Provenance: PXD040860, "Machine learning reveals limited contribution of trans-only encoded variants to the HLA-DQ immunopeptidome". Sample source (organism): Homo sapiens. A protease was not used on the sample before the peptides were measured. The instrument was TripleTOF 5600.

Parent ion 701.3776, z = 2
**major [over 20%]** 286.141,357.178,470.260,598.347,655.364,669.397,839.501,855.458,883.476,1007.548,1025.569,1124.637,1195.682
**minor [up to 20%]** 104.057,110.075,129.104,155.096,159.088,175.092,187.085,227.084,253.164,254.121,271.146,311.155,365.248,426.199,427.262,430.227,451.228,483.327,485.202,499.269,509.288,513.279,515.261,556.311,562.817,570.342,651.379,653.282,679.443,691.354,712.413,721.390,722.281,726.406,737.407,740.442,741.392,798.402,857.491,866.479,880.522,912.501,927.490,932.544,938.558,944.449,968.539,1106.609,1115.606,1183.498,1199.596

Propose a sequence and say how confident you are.
1) DAVALKAADIGVAMG (99%)

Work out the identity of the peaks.
286.141,b3 +DAV
357.178,b4 +A
470.260,b5 +L
598.347,b6 +K
669.397,b7 +A
740.442,b8 +A
855.458,b9 +D
968.539,b10 +I
1025.569,b11 +G
513.279,b11^2
1124.637,b12 +V
562.817,b12^2
1195.682,b13 +A
651.379,b7-H2O
1007.548,b11-H2O
1106.609,b12-H2O
655.364,b14-NH3^2

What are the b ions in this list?
b3, b4, b5, b6, b7, b8, b9, b10, b11, b12 and b13.